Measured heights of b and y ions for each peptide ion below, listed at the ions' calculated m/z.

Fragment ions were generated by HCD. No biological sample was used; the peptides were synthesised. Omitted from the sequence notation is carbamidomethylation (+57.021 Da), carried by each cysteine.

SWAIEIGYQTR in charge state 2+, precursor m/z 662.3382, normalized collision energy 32
866.437 [9999] y7
274.119 [9198] b2
1050.558 [8300] y9
624.310 [7900] y5
345.156 [7299] b3
737.394 [6201] y6
979.521 [5800] y8
567.289 [1400] y4
175.119 [1200] y1
404.225 [700] y3
458.240 [700] b4
276.167 [600] y2
587.282 [600] b5

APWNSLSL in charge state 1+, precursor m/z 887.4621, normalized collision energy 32
355.176 [9999] b3
469.219 [9384] b4
556.251 [8461] b5
169.097 [7538] b2
669.336 [4460] b6
756.367 [2922] b7
816.425 [2922] y7
219.134 [2307] y2

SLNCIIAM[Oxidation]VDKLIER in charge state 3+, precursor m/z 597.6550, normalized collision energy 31
795.921 [9999] y13^2
602.342 [9101] y10^2
658.884 [6298] y11^2
738.899 [5297] y12^2
545.800 [4699] y9^2
201.123 [3601] b2
1090.593 [2500] y9
658.425 [1600] y5
1203.677 [1600] y10
773.452 [1500] y6
510.281 [1400] y8^2
872.520 [1400] y7
175.119 [1100] y1
530.330 [900] y4
1019.555 [900] y8
315.166 [800] b3
417.246 [700] y3
304.162 [600] y2
475.197 [600] b4
744.402 [500] b13^2
436.764 [300] y7^2
1316.761 [300] y11
329.716 [100] y5^2
588.281 [100] b5

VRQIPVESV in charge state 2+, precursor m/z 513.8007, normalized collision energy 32
822.483 [9999] b7
205.118 [8598] y2
497.319 [8500] b4
693.441 [6899] b6
118.086 [4699] y1
297.690 [2900] b5^2
909.515 [1800] b8
530.282 [1600] y5
384.235 [1500] b3
249.163 [1100] b4^2
256.177 [600] b2
455.261 [500] b8^2
334.161 [400] y3
411.745 [400] b7^2

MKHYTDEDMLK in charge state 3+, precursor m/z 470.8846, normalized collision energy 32
147.113 [9999] y1
510.708 [7973] b8^2
506.264 [6074] y4
750.334 [6074] y6
260.197 [5947] y2
635.307 [5571] y5
391.237 [4304] y3
576.255 [4050] y9^2
851.382 [3923] y7
1014.445 [3672] y8
1020.409 [3418] b8
397.202 [2405] b3
388.673 [2152] b6^2
640.303 [2025] y10^2
260.143 [1518] b2
560.265 [1393] b4
199.104 [1266] b3^2
1151.450 [1266] b9
661.313 [1139] b5
331.160 [886] b5^2
453.195 [886] b7^2
905.382 [759] b7
776.340 [633] b6

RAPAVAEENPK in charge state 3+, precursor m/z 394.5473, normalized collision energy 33
396.235 [9999] b4
244.166 [7201] y2
495.304 [4699] b5
687.331 [3701] y6
616.294 [3401] y5
487.251 [2500] y4
147.113 [2300] y1
228.146 [1700] b2
566.341 [1300] b6
358.208 [1000] y3
325.198 [500] b3
248.156 [300] b5^2
283.674 [300] b6^2

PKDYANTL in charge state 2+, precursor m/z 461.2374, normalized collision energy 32
132.102 [9999] y1
233.150 [9501] y2
575.282 [6699] b5
689.325 [5898] b6
226.155 [4599] b2
790.373 [4299] b7
341.182 [3401] b3
504.245 [3000] b4
395.690 [1800] b7^2
824.415 [1000] y7
347.193 [500] y3

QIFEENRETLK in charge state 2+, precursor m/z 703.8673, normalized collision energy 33
1165.585 [9999] y9
147.113 [4311] y1
242.150 [3447] b2
1018.516 [3276] y8
583.296 [2759] y9^2
889.474 [2069] y7
760.431 [1897] y6
260.197 [1723] y2
1147.538 [1551] b9
639.838 [1379] y10^2
361.245 [1034] y3
1260.622 [1034] b10
630.815 [862] b10^2
1278.669 [862] y10
389.218 [690] b3
1046.490 [690] b8
509.762 [517] y8^2
574.273 [517] b9^2
445.241 [345] y7^2
490.287 [345] y4
646.388 [345] y5
917.448 [172] b7

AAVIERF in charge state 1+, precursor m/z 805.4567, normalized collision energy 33
242.150 [9999] b3
322.187 [5200] y2
640.378 [4099] b6
355.234 [3100] b4
484.277 [1500] b5
451.230 [1000] y3
143.081 [800] b2
564.314 [600] y4
663.382 [600] y5
166.086 [500] y1

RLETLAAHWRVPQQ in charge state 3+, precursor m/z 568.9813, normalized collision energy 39
755.441 [9999] b7
813.437 [8197] y6
684.404 [7797] b6
617.844 [6801] b10^2
613.367 [5497] b5
500.283 [5297] b4
667.378 [3601] b11^2
147.076 [3300] y1
627.357 [3000] y5
372.188 [2900] y3
950.495 [2400] y7
399.235 [1899] b3
446.754 [1700] b8^2
779.934 [1700] b13^2
892.500 [1500] b8
475.751 [1300] y7^2
1021.533 [1000] y8
539.793 [800] b9^2
715.904 [800] b12^2
1092.570 [600] y9
275.135 [500] y2
471.256 [500] y4
1078.579 [500] b9
270.192 [400] b2
407.222 [200] y6^2
342.706 [100] b6^2

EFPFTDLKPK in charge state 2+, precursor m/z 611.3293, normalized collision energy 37
244.166 [9999] y2
701.419 [8798] y6
848.488 [6000] y7
473.274 [5800] y8^2
945.540 [3999] y8
485.345 [3701] y4
372.261 [2500] y3
600.372 [2199] y5
277.118 [1800] b2
147.113 [1100] y1
424.747 [500] y7^2
546.808 [200] y9^2
374.171 [100] b3

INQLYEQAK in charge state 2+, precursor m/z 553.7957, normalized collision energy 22
638.314 [9999] y5
228.134 [8900] b2
356.193 [7597] b3
879.457 [6801] y7
751.398 [6201] y6
497.254 [5600] y8^2
475.251 [3701] y4
440.232 [3501] y7^2
469.277 [2800] b4
993.500 [2400] y8
346.208 [1300] y3
218.150 [1200] y2
147.113 [1100] y1
632.340 [700] b5
761.383 [300] b6
889.441 [300] b7
960.479 [300] b8
319.661 [200] y5^2

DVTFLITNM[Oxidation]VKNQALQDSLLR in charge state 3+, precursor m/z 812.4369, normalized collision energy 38
488.319 [9999] y4
215.103 [8783] b2
1157.627 [8783] y10
316.150 [7431] b3
915.526 [6620] y8
844.489 [6352] y7
731.405 [5810] y6
1285.722 [5810] y11
175.119 [5136] y1
1043.584 [4460] y9
603.346 [4323] y5
463.219 [1756] b4
1384.791 [1756] y12
288.203 [1621] y2
576.303 [1621] b5
643.365 [1621] y11^2
873.962 [1216] y15^2
930.504 [1216] y16^2
401.287 [1081] y3
766.417 [810] y13^2
692.899 [676] y12^2
823.438 [540] y14^2
987.046 [540] y17^2
689.387 [405] b6

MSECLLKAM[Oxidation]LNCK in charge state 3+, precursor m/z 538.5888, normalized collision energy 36
147.113 [9999] y1
307.143 [9247] y2
752.343 [8998] y6
880.438 [6625] y7
421.186 [6498] y3
741.859 [6249] y12^2
633.822 [6122] y10^2
534.270 [5624] y4
219.080 [5497] b2
993.522 [5126] y8
497.265 [4250] y8^2
440.723 [3999] y7^2
681.306 [2250] y5
553.807 [1374] y9^2